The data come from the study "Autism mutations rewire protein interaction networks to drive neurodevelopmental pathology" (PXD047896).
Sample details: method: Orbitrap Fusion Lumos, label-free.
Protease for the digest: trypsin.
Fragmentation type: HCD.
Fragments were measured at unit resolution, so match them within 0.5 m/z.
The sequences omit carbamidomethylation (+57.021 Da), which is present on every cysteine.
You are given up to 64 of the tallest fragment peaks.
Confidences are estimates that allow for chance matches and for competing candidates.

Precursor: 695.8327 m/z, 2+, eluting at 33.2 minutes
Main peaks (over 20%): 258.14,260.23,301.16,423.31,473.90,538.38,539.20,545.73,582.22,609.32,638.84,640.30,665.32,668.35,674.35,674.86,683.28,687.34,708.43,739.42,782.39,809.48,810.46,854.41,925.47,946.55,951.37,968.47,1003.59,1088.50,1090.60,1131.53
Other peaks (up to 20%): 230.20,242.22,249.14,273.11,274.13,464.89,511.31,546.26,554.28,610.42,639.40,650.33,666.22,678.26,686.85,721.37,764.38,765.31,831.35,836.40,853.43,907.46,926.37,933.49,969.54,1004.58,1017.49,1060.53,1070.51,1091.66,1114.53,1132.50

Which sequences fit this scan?
[+43.0058]-AGESGHTVADYLK, 85%

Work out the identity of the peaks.
260.23 y2; 423.31 y3; 538.38 y4; 609.32 y5; 708.43 y6; 809.48 y7; 946.55 y8; 473.90 y8 2+; 1003.59 y9; 1090.60 y10; 638.84 y12 2+; 301.16 b3; 582.22 b6; 683.28 b7; 782.39 b8; 853.43 b9; 968.47 b10; 1131.53 b11; 242.22 y2-H2O; 665.32 b7-H2O; 764.38 b8-H2O; 273.11 a3; 554.28 a6; 686.85 p-H2O 2+; 610.42 y5 M+1; 666.22 b7-H2O M+1; 810.46 y7 M+1; 969.54 b10 M+1; 1004.58 y9 M+1; 1091.66 y10 M+1; 1132.50 b11 M+1

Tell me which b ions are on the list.
b3, b6, b7, b8, b9, b10 and b11.

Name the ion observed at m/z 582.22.
The peak at m/z 582.22 is assigned to b6, which represents the first 6 residues (AGESGH), charge 1+.

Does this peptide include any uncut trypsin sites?
Missed sites: 0.

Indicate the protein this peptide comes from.
Dual specificity tyrosine-phosphorylation-regulated kinase 1A (DYRK1A, Q13627), residues 439 to 451.